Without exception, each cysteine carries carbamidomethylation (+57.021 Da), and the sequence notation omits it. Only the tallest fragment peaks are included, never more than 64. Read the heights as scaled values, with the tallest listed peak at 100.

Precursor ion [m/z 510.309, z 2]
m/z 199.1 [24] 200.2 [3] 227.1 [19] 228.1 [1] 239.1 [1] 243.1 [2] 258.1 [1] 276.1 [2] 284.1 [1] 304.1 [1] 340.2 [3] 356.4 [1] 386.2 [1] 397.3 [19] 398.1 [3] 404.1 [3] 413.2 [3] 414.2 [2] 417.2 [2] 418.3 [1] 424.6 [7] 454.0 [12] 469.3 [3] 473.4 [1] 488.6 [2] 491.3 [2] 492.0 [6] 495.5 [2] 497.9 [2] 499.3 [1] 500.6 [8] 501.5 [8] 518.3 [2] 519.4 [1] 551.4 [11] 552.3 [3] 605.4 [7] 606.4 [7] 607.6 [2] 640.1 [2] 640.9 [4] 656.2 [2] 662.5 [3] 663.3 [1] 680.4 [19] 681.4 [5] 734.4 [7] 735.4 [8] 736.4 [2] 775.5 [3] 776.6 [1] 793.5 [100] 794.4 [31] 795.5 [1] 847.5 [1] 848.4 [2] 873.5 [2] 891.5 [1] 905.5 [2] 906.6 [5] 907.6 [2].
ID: IILEFKEK (firm, 99%)
Modified residues: none
Formula: C49H82N10O13
Calculated monoisotopic mass: 1018.6063 Da
Share of listed intensity explained: 70%
Bond coverage: 6 of 7
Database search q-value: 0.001
Neutral mass: 1018.603 Da
Order not shown by the fragments: K6-E7
Identified fragments:
ion	m/z
a2+	199.1
b2+	227.1
b3+	340.2
y6++	397.3
y3+	404.1
y7++	454.0
b4+	469.3
prec-H2O++	501.5
y4+	551.4
y4+ isotope	552.3
y5+	680.4
y5+ isotope	681.4
y6-H2O+	775.5
y6-H2O+ isotope	776.6
y6+	793.5
y6+ isotope	794.4
b7+	873.5
y7+	906.6
y7+ isotope	907.6

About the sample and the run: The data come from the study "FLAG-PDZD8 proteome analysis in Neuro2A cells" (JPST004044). Sample species: Mus musculus. Experimental condition: strain: Neuro2A; material: cells; extract: FLAG immunoprecipitate. The digestion used trypsin. Measurements were performed with LTQ Orbitrap as the instrument. Fragment masses are of low resolution, good to about 0.5 m/z.